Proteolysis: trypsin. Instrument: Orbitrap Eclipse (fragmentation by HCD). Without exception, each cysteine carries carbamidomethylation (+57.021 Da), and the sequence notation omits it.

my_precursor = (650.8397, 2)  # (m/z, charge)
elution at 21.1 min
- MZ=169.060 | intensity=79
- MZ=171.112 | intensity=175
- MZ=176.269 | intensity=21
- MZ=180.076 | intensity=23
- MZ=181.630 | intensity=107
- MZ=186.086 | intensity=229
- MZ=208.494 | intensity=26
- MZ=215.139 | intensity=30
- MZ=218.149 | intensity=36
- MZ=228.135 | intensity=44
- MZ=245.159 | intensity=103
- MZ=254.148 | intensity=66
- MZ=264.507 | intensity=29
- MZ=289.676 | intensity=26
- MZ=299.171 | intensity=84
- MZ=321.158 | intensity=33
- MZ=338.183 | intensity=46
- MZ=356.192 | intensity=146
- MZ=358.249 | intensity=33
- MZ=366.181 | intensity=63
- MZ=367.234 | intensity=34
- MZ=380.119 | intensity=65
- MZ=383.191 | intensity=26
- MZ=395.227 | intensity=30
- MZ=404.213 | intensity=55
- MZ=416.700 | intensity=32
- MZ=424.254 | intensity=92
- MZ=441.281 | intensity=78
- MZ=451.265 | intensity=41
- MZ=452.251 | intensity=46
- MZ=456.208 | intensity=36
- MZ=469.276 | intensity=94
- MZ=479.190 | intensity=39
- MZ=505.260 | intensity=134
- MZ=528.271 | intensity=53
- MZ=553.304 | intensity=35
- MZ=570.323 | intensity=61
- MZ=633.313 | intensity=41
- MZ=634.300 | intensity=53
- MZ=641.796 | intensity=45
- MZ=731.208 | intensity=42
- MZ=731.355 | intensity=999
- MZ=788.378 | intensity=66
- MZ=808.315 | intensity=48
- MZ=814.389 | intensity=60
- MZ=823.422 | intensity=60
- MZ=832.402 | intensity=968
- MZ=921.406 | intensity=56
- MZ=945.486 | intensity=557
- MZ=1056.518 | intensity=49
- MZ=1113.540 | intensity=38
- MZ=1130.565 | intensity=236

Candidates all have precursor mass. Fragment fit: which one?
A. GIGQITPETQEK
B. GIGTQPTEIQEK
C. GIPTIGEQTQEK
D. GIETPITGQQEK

Choose A, GIGQITPETQEK. Matches (b and y ions) = 14 for A, 4 for B, 5 for C and 3 for D.

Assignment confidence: 99%
Peak assignments: 171.112 [b2], 186.086 [internal GQ], 215.139 [internal IT], 228.135 [b3], 299.171 [internal IGQ], 338.183 [b4-H2O], 356.192 [b4], 366.181 [y6++], 404.213 [y3], 416.700 [y7++], 441.281 [a5], 451.265 [b5-H2O], 452.251 [b5-NH3], 456.208 [internal PETQ], 469.276 [b5], 505.260 [y4], 528.271 [y9-H2O++], 570.323 [b6], 634.300 [y5], 731.355 [y6], 814.389 [y7-H2O], 832.402 [y7], 945.486 [y8], 1056.518 [y9-NH3], 1113.540 [y10-NH3], 1130.565 [y10]